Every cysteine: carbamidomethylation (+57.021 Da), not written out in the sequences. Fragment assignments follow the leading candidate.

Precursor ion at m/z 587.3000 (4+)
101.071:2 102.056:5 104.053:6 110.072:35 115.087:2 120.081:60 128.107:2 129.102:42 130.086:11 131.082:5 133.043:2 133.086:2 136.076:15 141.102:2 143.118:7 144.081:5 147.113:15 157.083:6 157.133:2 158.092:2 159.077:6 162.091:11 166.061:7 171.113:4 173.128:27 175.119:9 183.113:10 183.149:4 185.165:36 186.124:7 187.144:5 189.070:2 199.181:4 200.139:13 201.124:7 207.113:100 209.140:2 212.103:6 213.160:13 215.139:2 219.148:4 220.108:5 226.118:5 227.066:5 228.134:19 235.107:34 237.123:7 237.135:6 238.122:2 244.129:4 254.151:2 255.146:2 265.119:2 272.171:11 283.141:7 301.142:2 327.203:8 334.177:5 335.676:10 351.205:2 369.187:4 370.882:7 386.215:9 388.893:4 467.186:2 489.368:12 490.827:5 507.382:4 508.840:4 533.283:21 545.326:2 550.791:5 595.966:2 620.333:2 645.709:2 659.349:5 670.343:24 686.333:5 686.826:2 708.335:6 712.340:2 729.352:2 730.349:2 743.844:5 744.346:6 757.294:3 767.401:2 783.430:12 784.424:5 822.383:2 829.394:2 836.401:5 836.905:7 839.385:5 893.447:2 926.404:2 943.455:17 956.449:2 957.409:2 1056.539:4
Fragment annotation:
  110.072 H immonium
  120.081 F immonium
  133.043 C(cam) immonium
  143.118 internal LG-CO
  158.092 y1-NH3
  171.113 internal LG
  175.119 y1
  185.165 internal VL-CO
  186.124 internal GK
  200.139 internal LN-CO
  207.113 a2
  212.103 internal NP
  213.160 internal VL
  228.134 internal LN
  235.107 b2
  244.129 internal KD
  255.146 y2-NH3
  272.171 y2
  327.203 internal VLN
  334.177 b3
  335.676 y5++
  369.187 y3-NH3
  386.215 y3
  533.283 y4
  670.343 y5
  686.333 y11++
  743.844 y12++
  744.346 y12++ isotope
  783.430 y6
  836.401 y14++
  836.905 y14++ isotope
  943.455 y7
  1056.539 y8
Top candidate: SFVLNLGKDSNNLCLHFNPR at M+1
Confidence: 70%
Not ruled out: SFVLN[+0.9840]LGKDSNNLCLHFNPR 10%

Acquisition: Species sampled: Homo sapiens. Protein cleavage by trypsin. Acquired with HCD fragmentation.